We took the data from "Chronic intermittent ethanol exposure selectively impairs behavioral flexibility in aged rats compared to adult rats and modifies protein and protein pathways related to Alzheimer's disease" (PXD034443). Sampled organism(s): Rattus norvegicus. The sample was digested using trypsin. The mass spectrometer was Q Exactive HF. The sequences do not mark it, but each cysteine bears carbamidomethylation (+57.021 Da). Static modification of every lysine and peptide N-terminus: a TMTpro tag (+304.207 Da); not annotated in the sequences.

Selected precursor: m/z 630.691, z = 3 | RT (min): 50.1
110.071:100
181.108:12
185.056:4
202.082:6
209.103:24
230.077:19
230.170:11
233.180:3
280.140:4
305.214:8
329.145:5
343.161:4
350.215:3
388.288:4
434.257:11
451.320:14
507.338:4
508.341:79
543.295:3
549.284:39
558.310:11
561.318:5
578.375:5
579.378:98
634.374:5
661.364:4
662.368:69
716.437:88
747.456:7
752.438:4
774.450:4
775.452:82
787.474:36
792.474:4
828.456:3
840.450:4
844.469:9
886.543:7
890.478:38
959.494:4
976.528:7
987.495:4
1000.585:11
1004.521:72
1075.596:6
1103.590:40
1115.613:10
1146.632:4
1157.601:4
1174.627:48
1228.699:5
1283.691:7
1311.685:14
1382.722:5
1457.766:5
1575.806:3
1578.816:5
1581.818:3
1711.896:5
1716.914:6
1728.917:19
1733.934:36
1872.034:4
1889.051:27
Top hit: EDLLN[+0.9840]NVAHAGK
Match confidence: confident
Intensity explained: 84%; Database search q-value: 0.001; Protein: 4-aminobutyrate aminotransferase, mitochondrial (Abat, P50554); Species: Rattus norvegicus; Neutral mass: 1889.051 Da; Stretches of unproven order: none
What each peak is: y1 at 451.320, y2 at 508.341, y3 at 579.378, y4 at 716.437, y5 at 787.474, y6 at 886.543, y7 at 1000.585, y8 at 1115.613, y8²⁺ at 558.310, y9 at 1228.699, b1 at 434.257, b2 at 549.284, b3 at 662.368, b4 at 775.452, b5 at 890.478, b6 at 1004.521, b7 at 1103.590, b8 at 1174.627, b9 at 1311.685, b10 at 1382.722, b6-NH3 at 987.495, b8-NH3 at 1157.601, a3 at 634.374, a4 at 747.456, a6 at 976.528, a7 at 1075.596, a8 at 1146.632, a9 at 1283.691, AH-CO internal at 181.108, N[+0.9840]N-CO internal at 202.082, AH internal at 209.103, N[+0.9840]N internal at 230.077, AHA internal at 280.140, N[+0.9840]NV internal at 329.145, LN[+0.9840]N internal at 343.161, immonium H at 110.071, tag ion at 305.214